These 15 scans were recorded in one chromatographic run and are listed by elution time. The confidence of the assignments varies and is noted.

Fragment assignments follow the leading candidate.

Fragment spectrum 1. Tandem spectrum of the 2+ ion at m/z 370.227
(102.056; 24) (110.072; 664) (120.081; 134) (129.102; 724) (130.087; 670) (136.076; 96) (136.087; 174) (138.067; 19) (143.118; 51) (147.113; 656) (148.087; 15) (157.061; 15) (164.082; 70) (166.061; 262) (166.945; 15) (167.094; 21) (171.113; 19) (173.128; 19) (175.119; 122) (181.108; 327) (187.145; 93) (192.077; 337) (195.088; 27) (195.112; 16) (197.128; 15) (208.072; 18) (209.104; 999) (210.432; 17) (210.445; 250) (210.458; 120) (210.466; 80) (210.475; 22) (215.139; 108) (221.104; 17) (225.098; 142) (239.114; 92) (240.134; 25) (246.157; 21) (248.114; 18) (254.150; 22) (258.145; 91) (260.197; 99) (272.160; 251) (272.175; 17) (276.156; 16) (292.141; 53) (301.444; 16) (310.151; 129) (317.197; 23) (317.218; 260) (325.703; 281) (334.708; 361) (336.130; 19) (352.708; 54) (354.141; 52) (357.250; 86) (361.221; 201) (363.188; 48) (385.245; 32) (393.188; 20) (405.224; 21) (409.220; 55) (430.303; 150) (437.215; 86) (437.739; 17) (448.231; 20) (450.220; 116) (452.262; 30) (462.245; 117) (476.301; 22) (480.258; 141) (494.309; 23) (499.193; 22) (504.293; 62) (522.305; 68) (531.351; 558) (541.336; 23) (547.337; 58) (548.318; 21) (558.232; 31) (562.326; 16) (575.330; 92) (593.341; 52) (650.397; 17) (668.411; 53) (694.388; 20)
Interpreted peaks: 110.072 -> imm. H, 129.102 -> y1-H2O, 130.087 -> y1-NH3, 147.113 -> y1, 181.108 -> a2, 209.104 -> b2, 254.150 -> int. LSA-H2O, 260.197 -> y2, 272.160 -> int. LSA, 325.703 -> y6-H2O++, 334.708 -> y6++, 361.221 -> p-H2O++, 385.245 -> int. LSAL, 409.220 -> b4, 452.262 -> a5, 462.245 -> b5-H2O, 480.258 -> b5, 531.351 -> y5, 575.330 -> b6-H2O, 593.341 -> b6, 650.397 -> y6-H2O, 668.411 -> y6
Suggested sequence: AHLSALK
Match probability: 55%
Lower-ranked matches: none found
Observed mass: 738.439 Da

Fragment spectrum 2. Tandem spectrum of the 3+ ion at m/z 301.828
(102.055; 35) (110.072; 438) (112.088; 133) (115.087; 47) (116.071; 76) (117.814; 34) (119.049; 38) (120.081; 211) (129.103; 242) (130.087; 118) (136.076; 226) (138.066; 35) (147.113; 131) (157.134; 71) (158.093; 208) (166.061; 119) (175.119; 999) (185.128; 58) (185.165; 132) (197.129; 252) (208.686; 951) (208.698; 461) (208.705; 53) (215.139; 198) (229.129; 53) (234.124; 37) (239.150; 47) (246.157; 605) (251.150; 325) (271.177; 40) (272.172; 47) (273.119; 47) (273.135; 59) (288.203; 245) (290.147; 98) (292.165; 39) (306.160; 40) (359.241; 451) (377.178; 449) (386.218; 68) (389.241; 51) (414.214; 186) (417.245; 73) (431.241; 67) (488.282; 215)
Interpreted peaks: 110.072 -> imm. H, 112.088 -> imm. R-NH3, 136.076 -> imm. Y, 158.093 -> y1-NH3, 175.119 -> y1, 251.150 -> b2, 273.119 -> y2-NH3, 290.147 -> y2, 377.178 -> y3, 386.218 -> a3, 414.214 -> b3
Suggested sequence: HLYLSDR
Match probability: 50%
Lower-ranked matches: IHYISDR [25%]
Observed mass: 902.462 Da

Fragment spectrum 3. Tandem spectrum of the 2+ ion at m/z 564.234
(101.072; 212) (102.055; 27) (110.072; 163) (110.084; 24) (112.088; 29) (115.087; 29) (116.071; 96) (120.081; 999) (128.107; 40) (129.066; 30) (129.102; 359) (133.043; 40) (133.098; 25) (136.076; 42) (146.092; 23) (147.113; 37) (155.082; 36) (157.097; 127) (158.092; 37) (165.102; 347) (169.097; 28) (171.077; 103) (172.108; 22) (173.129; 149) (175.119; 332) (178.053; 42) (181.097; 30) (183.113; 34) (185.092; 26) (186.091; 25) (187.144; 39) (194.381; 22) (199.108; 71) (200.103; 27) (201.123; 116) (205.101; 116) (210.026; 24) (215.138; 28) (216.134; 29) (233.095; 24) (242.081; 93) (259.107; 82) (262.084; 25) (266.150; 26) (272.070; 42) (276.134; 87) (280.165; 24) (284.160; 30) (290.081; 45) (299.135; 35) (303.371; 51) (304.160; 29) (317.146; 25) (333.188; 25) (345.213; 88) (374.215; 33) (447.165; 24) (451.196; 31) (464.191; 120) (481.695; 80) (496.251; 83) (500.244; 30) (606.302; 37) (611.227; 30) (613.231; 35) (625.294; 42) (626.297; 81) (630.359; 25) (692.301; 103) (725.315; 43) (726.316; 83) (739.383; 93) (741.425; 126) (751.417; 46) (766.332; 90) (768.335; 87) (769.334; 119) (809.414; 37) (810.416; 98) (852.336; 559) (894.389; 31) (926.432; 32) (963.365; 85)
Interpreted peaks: 101.072 -> imm. Q, 102.055 -> imm. E, 112.088 -> imm. R-NH3, 120.081 -> imm. F, 133.043 -> imm. C(cam), 158.092 -> y1-NH3, 175.119 -> y1, 259.107 -> b2-NH3, 276.134 -> b2, 304.160 -> y2, 447.165 -> y3-NH3, 464.191 -> y3, 481.695 -> y7-H2O++, 692.301 -> y5, 852.336 -> y6, 963.365 -> y7-NH3
Suggested sequence: FQC[Carbamidomethyl]EVC[Carbamidomethyl]ER
Match probability: 80%
Lower-ranked matches: none found
Observed mass: 1126.453 Da

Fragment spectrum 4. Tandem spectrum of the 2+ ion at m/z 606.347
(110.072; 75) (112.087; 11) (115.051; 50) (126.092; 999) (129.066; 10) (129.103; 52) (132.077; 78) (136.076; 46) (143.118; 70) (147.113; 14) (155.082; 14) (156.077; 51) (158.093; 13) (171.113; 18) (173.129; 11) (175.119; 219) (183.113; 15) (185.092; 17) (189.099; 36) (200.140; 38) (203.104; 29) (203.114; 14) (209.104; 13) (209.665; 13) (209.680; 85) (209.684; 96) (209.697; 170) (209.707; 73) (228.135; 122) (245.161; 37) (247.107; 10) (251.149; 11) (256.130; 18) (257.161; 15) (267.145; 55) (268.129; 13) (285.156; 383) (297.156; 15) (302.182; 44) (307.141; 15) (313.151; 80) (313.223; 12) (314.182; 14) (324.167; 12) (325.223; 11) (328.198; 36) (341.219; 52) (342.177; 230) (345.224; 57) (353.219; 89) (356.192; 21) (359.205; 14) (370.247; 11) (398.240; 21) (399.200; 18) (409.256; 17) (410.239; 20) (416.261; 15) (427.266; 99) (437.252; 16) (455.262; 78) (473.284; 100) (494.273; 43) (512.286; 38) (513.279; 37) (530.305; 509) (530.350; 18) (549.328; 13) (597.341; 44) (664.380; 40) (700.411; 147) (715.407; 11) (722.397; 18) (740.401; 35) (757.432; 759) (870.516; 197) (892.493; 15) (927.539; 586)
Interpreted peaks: 112.087 -> imm. R-NH3, 158.093 -> y1-NH3, 175.119 -> y1, 200.140 -> a2, 228.135 -> b2, 314.182 -> a3, 324.167 -> b3-H2O, 342.177 -> b3, 398.240 -> int. VNIA, 399.200 -> int. AQQA, 427.266 -> a4, 437.252 -> b4-H2O, 455.262 -> b4, 597.341 -> p-H2O++, 740.401 -> y7-NH3, 757.432 -> y7, 870.516 -> y8
Suggested sequence: QVNIAQQALAR
Match probability: 45%
Lower-ranked matches: none found
Observed mass: 1210.679 Da

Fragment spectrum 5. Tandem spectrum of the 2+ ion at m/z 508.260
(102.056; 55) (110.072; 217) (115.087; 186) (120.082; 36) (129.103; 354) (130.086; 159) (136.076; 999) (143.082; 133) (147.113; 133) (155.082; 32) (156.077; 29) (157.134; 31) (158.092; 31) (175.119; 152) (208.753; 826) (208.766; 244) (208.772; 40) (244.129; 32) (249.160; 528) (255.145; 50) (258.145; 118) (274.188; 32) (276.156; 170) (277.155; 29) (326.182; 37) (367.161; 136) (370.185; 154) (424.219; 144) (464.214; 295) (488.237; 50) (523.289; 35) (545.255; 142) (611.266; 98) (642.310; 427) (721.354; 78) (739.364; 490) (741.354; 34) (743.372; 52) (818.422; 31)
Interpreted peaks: 102.056 -> imm. E, 129.103 -> y1-H2O, 130.086 -> y1-NH3, 136.076 -> imm. Y, 147.113 -> y1, 155.082 -> int. PG, 249.160 -> a2, 258.145 -> y2-H2O, 276.156 -> y2, 277.155 -> b2, 367.161 -> int. PGPD, 370.185 -> y7++, 464.214 -> int. PPGPD, 488.237 -> y4, 545.255 -> y5, 642.310 -> y6, 721.354 -> y7-H2O, 739.364 -> y7
Suggested sequence: YLPPGPDEK
Match probability: 98%
Lower-ranked matches: none found
Cleavages seen: 6 of 8
Observed mass: 1014.505 Da

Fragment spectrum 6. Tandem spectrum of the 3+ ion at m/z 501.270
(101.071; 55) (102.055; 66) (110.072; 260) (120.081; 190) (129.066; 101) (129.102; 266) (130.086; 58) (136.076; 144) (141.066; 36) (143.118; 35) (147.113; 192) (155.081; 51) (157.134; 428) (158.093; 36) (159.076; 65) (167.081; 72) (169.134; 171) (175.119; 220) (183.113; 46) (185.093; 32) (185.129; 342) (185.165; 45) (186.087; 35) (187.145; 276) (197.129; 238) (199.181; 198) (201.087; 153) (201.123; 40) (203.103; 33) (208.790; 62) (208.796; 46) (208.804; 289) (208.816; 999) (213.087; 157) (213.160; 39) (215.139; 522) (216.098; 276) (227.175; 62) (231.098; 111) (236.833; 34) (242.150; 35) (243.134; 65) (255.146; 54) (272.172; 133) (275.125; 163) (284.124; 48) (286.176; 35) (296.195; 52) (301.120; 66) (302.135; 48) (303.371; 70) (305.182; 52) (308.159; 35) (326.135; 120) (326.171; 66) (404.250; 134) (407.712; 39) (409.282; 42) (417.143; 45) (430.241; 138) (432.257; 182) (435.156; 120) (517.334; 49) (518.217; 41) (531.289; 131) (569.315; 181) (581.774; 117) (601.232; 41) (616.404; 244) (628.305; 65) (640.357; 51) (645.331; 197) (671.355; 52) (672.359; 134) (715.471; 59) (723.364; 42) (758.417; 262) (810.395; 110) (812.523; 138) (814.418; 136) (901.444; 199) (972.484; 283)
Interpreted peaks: 110.072 -> imm. H, 129.102 -> y1-H2O, 130.086 -> y1-NH3, 147.113 -> y1, 275.125 -> b2, 301.120 -> b5-H2O++, 305.182 -> y3, 404.250 -> y4, 417.143 -> b3-H2O, 435.156 -> b3, 517.334 -> y5, 601.232 -> b5-H2O, 616.404 -> y6, 715.471 -> y7, 812.523 -> y8
Suggested sequence: HHC[Carbamidomethyl]PSAPVVLVGTK
Match probability: 99%
Lower-ranked matches: none found
Cleavages seen: 9 of 13
Observed mass: 1500.788 Da

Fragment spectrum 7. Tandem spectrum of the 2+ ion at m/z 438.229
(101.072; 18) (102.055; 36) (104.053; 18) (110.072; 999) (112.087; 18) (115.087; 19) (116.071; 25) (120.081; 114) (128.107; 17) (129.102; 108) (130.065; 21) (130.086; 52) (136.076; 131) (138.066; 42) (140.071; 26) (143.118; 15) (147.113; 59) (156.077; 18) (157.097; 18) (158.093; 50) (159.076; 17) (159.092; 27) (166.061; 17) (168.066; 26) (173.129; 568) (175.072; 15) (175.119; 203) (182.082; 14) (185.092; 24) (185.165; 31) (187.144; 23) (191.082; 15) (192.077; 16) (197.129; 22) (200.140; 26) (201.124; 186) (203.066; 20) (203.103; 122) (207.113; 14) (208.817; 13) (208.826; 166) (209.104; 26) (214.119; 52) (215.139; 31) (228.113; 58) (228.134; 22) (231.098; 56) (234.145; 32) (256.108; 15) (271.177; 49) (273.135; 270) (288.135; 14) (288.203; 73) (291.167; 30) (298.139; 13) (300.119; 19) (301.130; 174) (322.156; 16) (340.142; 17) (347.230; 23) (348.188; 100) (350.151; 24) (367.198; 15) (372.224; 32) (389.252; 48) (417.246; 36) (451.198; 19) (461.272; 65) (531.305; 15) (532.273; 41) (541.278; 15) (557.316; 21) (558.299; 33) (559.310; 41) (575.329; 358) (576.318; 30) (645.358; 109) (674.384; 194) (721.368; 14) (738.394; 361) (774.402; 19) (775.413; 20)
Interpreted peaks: 102.055 -> imm. E, 112.087 -> imm. R-NH3, 158.093 -> y1-NH3, 175.119 -> y1, 203.103 -> a2, 231.098 -> b2, 271.177 -> y2-NH3, 288.203 -> y2, 532.273 -> y4, 645.358 -> y5, 774.402 -> y6
Suggested sequence: TELEDLR
Match probability: 80%
Lower-ranked matches: none found
Observed mass: 874.443 Da

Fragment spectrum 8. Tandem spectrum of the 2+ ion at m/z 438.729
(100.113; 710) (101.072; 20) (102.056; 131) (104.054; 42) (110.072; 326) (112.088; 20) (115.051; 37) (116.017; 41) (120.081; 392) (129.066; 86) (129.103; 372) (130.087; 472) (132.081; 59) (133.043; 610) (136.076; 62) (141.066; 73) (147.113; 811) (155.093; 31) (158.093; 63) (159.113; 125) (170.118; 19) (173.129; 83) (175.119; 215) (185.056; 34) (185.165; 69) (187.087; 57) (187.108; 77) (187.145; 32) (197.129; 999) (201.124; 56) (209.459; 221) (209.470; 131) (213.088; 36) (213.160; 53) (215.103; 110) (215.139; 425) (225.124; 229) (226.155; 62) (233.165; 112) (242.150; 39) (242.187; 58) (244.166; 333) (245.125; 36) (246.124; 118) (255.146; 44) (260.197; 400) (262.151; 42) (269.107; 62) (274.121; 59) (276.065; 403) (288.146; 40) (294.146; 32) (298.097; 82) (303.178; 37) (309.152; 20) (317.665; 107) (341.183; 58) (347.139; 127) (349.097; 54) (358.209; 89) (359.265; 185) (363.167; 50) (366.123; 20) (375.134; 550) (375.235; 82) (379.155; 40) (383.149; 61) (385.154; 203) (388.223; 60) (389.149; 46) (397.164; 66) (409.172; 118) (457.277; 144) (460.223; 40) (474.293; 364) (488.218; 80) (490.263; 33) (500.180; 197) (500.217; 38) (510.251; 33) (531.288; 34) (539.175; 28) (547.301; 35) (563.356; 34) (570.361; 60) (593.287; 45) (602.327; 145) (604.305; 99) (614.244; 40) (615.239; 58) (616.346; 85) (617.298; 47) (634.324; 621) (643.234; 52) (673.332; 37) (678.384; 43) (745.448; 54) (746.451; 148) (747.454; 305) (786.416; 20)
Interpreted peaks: none made
Suggested sequence: not identified
Observed mass: 875.443 Da

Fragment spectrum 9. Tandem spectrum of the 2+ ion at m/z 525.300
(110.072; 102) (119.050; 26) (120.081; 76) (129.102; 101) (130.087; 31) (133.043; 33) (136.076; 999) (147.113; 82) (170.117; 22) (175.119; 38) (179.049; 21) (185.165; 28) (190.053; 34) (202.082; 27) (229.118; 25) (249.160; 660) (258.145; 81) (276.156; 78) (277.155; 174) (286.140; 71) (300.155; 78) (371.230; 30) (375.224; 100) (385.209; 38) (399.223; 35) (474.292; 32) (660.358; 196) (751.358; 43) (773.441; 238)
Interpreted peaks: 129.102 -> y1-H2O, 130.087 -> y1-NH3, 136.076 -> imm. Y, 147.113 -> y1, 229.118 -> int. EV, 249.160 -> a2, 258.145 -> y2-H2O, 276.156 -> y2, 277.155 -> b2, 286.140 -> int. GEV, 300.155 -> int. IGE, 375.224 -> y3, 385.209 -> int. GEVV, 399.223 -> int. IGEV, 474.292 -> y4, 660.358 -> y6, 773.441 -> y7
Suggested sequence: YLIGEVVEK
Match probability: 95%
Lower-ranked matches: none found
Cleavages seen: 6 of 8
Observed mass: 1048.585 Da

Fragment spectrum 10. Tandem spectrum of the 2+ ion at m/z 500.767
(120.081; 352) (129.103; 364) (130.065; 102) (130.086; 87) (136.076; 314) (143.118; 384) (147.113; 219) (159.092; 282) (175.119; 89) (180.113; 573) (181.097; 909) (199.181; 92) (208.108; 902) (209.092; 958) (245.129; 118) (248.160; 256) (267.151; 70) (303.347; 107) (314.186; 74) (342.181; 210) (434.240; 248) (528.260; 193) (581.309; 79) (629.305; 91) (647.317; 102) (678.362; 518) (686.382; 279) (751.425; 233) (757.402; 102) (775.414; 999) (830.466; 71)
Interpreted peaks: 120.081 -> imm. F, 129.103 -> y1-H2O, 130.086 -> y1-NH3, 147.113 -> y1, 159.092 -> imm. W, 208.108 -> b2-H2O, 209.092 -> b2-NH3, 245.129 -> int. PF, 248.160 -> y2, 342.181 -> int. PPF, 434.240 -> y3, 528.260 -> int. PPFW, 581.309 -> y4, 629.305 -> int. PPFWT, 678.362 -> y5, 757.402 -> y6-H2O, 775.414 -> y6
Suggested sequence: QPPPFWTK
Match probability: 99%
Lower-ranked matches: none found
Cleavages seen: 6 of 7
Observed mass: 999.519 Da

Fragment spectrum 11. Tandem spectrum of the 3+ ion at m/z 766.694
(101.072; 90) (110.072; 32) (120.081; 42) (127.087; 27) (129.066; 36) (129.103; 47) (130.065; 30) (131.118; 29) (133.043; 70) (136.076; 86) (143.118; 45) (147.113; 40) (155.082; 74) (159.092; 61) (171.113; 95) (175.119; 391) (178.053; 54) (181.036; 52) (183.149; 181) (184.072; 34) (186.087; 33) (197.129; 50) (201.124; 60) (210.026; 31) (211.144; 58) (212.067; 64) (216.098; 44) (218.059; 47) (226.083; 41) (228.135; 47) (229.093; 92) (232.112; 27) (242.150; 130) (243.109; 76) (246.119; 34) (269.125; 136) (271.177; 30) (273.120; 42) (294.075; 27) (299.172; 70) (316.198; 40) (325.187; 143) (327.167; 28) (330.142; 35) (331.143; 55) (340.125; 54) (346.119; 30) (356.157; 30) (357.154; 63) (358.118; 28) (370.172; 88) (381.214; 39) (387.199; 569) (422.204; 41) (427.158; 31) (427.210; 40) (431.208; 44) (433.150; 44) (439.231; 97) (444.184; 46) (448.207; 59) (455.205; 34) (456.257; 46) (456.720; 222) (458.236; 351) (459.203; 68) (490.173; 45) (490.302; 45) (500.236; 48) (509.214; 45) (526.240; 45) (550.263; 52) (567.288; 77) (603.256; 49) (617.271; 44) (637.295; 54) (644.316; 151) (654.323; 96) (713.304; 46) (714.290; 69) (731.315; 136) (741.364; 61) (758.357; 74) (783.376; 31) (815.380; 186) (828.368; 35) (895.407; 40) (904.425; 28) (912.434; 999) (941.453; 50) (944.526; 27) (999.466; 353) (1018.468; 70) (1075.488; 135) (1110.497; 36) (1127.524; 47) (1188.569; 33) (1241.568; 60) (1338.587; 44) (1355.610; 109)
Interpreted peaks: none made
Suggested sequence: no reliable match
Observed mass: 2297.060 Da

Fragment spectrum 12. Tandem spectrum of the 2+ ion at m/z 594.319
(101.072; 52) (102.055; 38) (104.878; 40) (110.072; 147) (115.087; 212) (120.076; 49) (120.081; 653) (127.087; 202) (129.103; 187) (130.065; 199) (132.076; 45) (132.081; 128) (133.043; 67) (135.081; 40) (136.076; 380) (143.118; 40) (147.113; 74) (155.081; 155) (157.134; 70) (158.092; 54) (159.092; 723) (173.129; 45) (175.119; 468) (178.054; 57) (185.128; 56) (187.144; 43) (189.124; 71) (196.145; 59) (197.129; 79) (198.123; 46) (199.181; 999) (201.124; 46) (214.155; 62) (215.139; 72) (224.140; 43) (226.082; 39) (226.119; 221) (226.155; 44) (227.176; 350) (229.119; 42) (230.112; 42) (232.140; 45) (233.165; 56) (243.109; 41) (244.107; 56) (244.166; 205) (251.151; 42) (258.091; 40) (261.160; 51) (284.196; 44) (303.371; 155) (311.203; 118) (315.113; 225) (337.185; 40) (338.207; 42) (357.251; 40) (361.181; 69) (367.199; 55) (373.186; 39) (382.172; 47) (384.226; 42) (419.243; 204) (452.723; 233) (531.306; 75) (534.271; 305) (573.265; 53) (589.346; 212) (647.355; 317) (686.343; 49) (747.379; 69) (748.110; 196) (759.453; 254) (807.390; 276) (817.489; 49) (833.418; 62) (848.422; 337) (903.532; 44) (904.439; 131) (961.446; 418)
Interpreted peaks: 133.043 -> imm. C(cam), 158.092 -> y1-NH3, 175.119 -> y1, 199.181 -> a2, 227.176 -> b2, 284.196 -> b3, 315.113 -> int. GPC[Carbamidomethyl], 419.243 -> y3, 452.723 -> y7++, 534.271 -> y4, 647.355 -> y5, 807.390 -> y6, 904.439 -> y7
Suggested sequence: LLGPC[Carbamidomethyl]LDIMR
Match probability: 98%
Lower-ranked matches: none found
Cleavages seen: 7 of 9
Observed mass: 1186.623 Da

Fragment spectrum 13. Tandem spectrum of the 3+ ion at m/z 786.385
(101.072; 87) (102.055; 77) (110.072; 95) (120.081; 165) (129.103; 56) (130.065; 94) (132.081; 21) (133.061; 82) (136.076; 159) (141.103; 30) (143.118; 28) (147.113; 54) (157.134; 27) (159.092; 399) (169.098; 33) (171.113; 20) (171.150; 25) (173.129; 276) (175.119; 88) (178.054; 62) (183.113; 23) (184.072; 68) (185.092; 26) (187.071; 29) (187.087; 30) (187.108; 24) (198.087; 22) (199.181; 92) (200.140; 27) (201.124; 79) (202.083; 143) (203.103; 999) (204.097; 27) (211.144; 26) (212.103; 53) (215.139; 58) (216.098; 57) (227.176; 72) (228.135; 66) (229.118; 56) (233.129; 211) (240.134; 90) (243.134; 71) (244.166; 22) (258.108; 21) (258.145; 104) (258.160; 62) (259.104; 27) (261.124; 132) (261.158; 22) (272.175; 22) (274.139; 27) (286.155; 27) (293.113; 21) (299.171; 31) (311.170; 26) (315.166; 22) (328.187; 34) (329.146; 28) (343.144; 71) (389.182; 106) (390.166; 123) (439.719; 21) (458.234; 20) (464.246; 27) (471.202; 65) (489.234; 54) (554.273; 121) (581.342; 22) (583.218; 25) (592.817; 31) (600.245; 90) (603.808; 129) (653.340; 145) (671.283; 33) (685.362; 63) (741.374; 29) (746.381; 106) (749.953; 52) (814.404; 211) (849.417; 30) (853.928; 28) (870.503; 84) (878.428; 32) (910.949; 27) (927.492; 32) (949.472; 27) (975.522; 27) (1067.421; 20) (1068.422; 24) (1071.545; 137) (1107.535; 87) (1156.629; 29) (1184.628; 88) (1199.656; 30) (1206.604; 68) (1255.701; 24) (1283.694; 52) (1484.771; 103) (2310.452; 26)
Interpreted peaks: none made
Suggested sequence: unassigned
Observed mass: 2356.133 Da

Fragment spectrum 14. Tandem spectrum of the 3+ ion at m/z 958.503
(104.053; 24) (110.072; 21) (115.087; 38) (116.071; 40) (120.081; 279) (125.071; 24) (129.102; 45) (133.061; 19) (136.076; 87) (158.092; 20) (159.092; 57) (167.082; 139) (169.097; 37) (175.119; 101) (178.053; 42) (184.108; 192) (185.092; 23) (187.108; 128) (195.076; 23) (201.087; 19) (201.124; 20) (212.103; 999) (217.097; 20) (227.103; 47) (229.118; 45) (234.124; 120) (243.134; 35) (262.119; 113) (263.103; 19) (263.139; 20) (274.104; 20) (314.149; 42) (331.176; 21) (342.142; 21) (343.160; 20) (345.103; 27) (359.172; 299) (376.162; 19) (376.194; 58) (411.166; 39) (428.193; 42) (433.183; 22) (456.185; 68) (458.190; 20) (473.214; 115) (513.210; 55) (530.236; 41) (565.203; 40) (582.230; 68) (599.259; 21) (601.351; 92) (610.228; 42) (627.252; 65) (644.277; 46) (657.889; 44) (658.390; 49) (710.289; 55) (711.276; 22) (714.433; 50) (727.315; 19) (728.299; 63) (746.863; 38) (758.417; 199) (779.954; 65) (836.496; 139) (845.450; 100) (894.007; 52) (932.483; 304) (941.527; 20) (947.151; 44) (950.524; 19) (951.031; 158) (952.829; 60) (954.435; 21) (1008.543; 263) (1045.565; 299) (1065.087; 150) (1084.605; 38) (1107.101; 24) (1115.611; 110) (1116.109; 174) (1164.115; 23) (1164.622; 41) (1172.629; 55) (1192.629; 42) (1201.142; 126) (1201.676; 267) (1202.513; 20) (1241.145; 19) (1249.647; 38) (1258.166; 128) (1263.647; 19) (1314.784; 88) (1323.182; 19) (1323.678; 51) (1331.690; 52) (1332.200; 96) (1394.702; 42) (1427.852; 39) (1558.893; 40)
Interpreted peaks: none made
Suggested sequence: not identified
Observed mass: 2872.487 Da

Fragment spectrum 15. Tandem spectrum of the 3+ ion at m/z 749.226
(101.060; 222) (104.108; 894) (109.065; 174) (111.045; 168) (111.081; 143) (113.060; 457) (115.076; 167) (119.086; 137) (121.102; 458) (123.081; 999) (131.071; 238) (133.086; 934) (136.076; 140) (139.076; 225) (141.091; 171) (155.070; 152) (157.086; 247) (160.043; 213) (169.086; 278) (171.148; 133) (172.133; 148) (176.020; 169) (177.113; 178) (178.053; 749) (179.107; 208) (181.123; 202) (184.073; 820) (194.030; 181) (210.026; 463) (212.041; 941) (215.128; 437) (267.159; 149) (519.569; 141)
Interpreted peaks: none made
Suggested sequence: not identified
Observed mass: 2244.656 Da

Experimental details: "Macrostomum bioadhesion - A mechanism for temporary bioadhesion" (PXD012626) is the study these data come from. Species sampled: Macrostomum lignano. Recorded for this sample: strain: DV1; material: tail tissue; extract: deglycosylated. Protein cleavage by trypsin. Recorded with HCD fragmentation (instrument: Q Exactive).